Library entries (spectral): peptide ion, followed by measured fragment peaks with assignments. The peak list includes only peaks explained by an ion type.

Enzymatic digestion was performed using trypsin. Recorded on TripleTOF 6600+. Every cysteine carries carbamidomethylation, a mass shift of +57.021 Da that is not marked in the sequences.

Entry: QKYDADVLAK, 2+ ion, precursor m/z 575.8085
#1 m/z 129.1020, intensità 11 y1-H2O
#2 m/z 130.0856, intensità 2 y1-NH3
#3 m/z 147.1132, intensità 6 y1
#4 m/z 218.1500, intensità 6 y2
#5 m/z 239.1494, intensità 11 b2-H2O
#6 m/z 240.1343, intensità 16 b2-NH3
#7 m/z 331.2354, intensità 4 y3
#8 m/z 403.1955, intensità 4 b3-NH3
#9 m/z 420.2238, intensità 3 b3
#10 m/z 430.3023, intensità 9 y4
#11 m/z 517.2410, intensità 2 b4-H2O
#12 m/z 518.2269, intensità 4 b4-NH3
#13 m/z 545.3291, intensità 4 y5
#14 m/z 566.8040, intensità 100 precursor-H2O²⁺
#15 m/z 589.2605, intensità 2 b5-NH3
#16 m/z 616.3681, intensità 8 y6
#17 m/z 703.3057, intensità 2 b6-H2O
#18 m/z 704.2904, intensità 4 b6-NH3
#19 m/z 721.3095, intensità 2 b6
#20 m/z 731.3924, intensità 12 y7
#21 m/z 803.3591, intensità 2 b7-NH3
#22 m/z 894.4583, intensità 39 y8
#23 m/z 915.4521, intensità 6 b8-H2O
#24 m/z 986.4942, intensità 4 b9-H2O
#25 m/z 1004.5087, intensità 2 b9
#26 m/z 1022.5502, intensità 2 y9
#27 m/z 1150.6110, intensità 61 precursor
Conf.: 0.99